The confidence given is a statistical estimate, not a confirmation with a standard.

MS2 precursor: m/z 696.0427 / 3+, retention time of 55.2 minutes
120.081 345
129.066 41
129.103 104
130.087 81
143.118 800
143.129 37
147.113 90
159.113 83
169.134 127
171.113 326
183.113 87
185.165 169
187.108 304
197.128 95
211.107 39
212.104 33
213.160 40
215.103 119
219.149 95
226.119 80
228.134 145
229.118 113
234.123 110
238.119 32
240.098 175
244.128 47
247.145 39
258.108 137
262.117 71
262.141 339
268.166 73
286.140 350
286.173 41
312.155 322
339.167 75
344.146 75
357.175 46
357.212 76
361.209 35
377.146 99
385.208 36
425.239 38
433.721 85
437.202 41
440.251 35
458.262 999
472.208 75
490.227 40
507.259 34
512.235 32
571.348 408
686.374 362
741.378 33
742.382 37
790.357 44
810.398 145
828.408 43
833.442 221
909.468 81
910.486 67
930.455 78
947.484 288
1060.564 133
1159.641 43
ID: GIDVEQVSVVINFDLPVDK, 99%
Modified residues: none; Precursor mass error: +3.3 ppm; Intensity explained: 89%; Backbone bonds with an ion: 15 of 18; Residues whose order the peaks leave open: G1-I2, E5-V7
Fragment matches:
120.081 345 imm. F
129.066 41 unassigned
129.103 104 y1-H2O
130.087 81 y1-NH3
143.118 800 a2
143.129 37 unassigned
147.113 90 y1
159.113 83 VS-CO internal
169.134 127 PV-CO internal
171.113 326 b2
183.113 87 unassigned
185.165 169 VI-CO internal
187.108 304 VS internal
197.128 95 PV internal
211.107 39 unassigned
212.104 33 unassigned
213.160 40 VI internal
215.103 119 DV internal
219.149 95 unassigned
226.119 80 unassigned
228.134 145 QV internal
229.118 113 ID internal
234.123 110 NF-CO internal
238.119 32 unassigned
240.098 175 EQ-H2O internal
244.128 47 y2-H2O
247.145 39 unassigned
258.108 137 EQ internal
262.117 71 NF internal
262.141 339 y2
268.166 73 unassigned
286.140 350 b3
286.173 41 unassigned
312.155 322 PVD internal
339.167 75 VEQ-H2O internal
344.146 75 DVE internal
357.175 46 VEQ internal
357.212 76 a4
361.209 35 y3
377.146 99 NFD internal
385.208 36 b4
425.239 38 DLPV internal
433.721 85 unassigned
437.202 41 unassigned
440.251 35 y4-H2O
458.262 999 y4
472.208 75 unassigned
490.227 40 INFD internal
507.259 34 unassigned
512.235 32 unassigned
571.348 408 y5
686.374 362 y6
741.378 33 b7
742.382 37 unassigned
790.357 44 unassigned
810.398 145 b8-H2O
828.408 43 b8
833.442 221 y7
909.468 81 b9-H2O
910.486 67 unassigned
930.455 78 y8-NH3
947.484 288 y8
1060.564 133 y9
1159.641 43 y10

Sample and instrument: Sampled organism(s): Homo sapiens. Proteins were proteolysed with trypsin. Fragmentation technique: HCD.